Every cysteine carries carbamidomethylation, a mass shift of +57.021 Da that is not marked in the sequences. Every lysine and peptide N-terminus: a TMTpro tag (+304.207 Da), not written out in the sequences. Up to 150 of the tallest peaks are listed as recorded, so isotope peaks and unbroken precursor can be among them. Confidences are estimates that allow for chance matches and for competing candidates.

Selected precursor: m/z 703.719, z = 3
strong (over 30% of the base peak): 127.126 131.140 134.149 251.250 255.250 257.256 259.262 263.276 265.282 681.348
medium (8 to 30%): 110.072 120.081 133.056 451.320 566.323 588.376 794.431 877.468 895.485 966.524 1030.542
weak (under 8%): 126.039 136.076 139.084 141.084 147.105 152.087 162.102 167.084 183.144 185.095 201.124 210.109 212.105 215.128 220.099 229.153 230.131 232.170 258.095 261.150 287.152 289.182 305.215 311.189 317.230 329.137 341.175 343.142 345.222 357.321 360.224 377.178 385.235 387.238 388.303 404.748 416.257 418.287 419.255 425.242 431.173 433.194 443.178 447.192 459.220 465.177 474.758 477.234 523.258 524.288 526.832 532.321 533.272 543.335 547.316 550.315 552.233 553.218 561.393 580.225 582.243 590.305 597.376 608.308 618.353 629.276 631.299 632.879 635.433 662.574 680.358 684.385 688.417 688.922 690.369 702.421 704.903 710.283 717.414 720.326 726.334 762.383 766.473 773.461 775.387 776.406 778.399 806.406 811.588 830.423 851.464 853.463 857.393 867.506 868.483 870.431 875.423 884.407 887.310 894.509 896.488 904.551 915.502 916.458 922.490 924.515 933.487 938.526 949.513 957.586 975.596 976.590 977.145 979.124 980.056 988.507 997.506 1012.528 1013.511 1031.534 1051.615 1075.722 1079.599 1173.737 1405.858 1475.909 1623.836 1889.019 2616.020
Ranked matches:
* NFDLTAIPCANHK (confidence 99%)
PTMs: only the fixed ones; Elemental formula: C81[13C]14H151N21[15N]4O26S; Theoretical neutral mass: 2108.1334 Da; Explained intensity: 36%; Bonds covered: 11 of 12; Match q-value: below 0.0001; Measured neutral mass: 2108.135 Da
Ion assignments:
m/z 451.320: y1
m/z 588.376: y2
m/z 773.461: y4
m/z 387.238: y4++
m/z 933.487: y5
m/z 1030.542: y6
m/z 419.255: b1
m/z 566.323: b2
m/z 681.348: b3
m/z 794.431: b4
m/z 895.485: b5
m/z 966.524: b6
m/z 1079.599: b7
m/z 916.458: y5-NH3
m/z 1013.511: y6-NH3
m/z 877.468: b5-H2O
m/z 938.526: a6
m/z 1051.615: a7
m/z 477.234: FDLT internal
m/z 580.225: PCANH internal
m/z 110.072: immonium H
m/z 120.081: immonium F
m/z 305.215: cleaved tag
m/z 127.126: tag reporter
m/z 131.140: tag reporter
m/z 134.149: tag reporter
m/z 896.488: b5 iso1

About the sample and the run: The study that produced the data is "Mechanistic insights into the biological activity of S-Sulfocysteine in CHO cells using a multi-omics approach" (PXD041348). The material is from Cricetulus griseus. Conditions of this sample: run type: fraction series; strain: CHO-K1 GS; material: cells; extract: tryptic peptides, high pH reversed-phase fraction; fraction: fraction 4. Proteolytic enzyme: trypsin. Mass spectrometer: timsTOF Pro.